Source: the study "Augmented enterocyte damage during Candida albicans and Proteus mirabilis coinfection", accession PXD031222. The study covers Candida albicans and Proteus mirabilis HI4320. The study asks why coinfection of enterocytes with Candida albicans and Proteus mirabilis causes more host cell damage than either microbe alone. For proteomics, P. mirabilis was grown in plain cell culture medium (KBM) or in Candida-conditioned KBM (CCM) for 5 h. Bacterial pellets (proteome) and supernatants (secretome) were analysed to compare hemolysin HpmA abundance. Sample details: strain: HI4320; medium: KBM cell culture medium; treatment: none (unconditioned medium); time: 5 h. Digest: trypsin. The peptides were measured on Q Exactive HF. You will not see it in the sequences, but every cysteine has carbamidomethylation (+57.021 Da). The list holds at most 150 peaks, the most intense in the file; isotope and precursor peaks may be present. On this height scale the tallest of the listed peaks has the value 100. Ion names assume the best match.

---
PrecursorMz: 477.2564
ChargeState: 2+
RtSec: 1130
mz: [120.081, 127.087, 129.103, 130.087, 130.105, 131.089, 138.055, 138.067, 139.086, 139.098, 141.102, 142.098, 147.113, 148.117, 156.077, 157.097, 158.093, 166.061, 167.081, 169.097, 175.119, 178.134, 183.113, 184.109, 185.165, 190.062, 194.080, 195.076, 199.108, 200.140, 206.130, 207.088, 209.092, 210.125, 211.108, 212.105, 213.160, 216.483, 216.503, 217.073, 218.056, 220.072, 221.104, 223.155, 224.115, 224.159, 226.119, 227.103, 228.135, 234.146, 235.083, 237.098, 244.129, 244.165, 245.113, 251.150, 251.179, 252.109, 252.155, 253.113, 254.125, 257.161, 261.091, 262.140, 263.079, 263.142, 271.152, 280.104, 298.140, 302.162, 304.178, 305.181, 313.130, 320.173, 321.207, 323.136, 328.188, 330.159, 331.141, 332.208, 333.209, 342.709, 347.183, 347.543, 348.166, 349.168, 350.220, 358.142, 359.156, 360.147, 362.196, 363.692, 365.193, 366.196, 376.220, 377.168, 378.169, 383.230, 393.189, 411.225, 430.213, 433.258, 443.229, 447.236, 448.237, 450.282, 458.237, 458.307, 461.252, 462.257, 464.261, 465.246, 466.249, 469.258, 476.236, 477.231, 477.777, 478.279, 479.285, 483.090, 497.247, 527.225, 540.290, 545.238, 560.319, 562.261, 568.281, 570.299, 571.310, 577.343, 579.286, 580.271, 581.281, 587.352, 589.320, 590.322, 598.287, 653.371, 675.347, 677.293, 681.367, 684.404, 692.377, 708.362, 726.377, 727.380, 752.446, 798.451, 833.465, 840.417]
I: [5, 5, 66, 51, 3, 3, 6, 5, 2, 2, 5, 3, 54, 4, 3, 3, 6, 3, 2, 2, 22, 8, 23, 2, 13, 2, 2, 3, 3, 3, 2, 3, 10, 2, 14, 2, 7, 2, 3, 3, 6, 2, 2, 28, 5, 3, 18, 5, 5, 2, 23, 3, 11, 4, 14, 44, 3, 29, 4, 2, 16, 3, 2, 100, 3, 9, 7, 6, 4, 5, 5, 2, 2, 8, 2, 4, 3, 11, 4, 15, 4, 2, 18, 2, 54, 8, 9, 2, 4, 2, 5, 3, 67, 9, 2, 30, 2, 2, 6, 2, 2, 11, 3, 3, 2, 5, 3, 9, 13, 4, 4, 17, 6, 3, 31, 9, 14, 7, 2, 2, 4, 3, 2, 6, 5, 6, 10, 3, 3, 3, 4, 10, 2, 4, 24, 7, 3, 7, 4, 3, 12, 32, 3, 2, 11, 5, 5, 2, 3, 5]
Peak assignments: 147.11 = y1, 262.14 = y2, 377.17 = y3, 589.32 = y5, 726.38 = y6, 363.69 = y6++, 840.42 = y7, 228.14 = b2, 365.19 = b3, 577.34 = b5, 692.38 = b6, 129.10 = y1-H2O, 130.09 = y1-NH3, 244.13 = y2-H2O, 245.11 = y2-NH3, 359.16 = y3-H2O, 571.31 = y5-H2O, 708.36 = y6-H2O, 210.13 = b2-H2O, 211.11 = b2-NH3, 347.18 = b3-H2O, 348.17 = b3-NH3, 461.25 = b4-NH3, 560.32 = b5-NH3, 675.35 = b6-NH3, 200.14 = a2, 185.17 = internal-LV-CO, 213.16 = internal-LV, 223.16 = internal-HL-CO, 224.12 = internal-NH-CO, 251.15 = internal-HL, 252.11 = internal-NH, 328.19 = internal-LVD, 350.22 = internal-HLV, 464.26 = internal-NHLV, 465.25 = internal-HLVD, 130.11 = y1-H2O iso1, 131.09 = y1-NH3 iso1, 148.12 = y1 iso1, 224.16 = internal-HL-CO iso1, 252.16 = internal-HL iso1, 253.11 = internal-NH iso1, 263.14 = y2 iso1, 349.17 = b3-NH3 iso1, 366.20 = b3 iso1, 378.17 = y3 iso1, 462.26 = b4-NH3 iso1, 466.25 = internal-HLVD iso1, 590.32 = y5 iso1, 727.38 = y6 iso1
Peptide: LNHLVDDK
Confidence: 98%
Chemical formula: C41H68N12O14; Monoisotopic mass: 952.4978 Da; Error: +0.5 ppm; Matched intensity: 59%; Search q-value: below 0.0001; Protein: DNA-directed RNA polymerase subunit beta (rpoB, B4EYU9); Residues: 1235-1242; Taxon: Proteus mirabilis
Apparently also in the isolation window: NRPEAIVR/2 at m/z 477.78, with 175.12 = y1, 271.15 = b2, 458.31 = y4, 497.25 = b4, 568.28 = b5, 587.35 = y5, 681.37 = b6, 684.40 = y6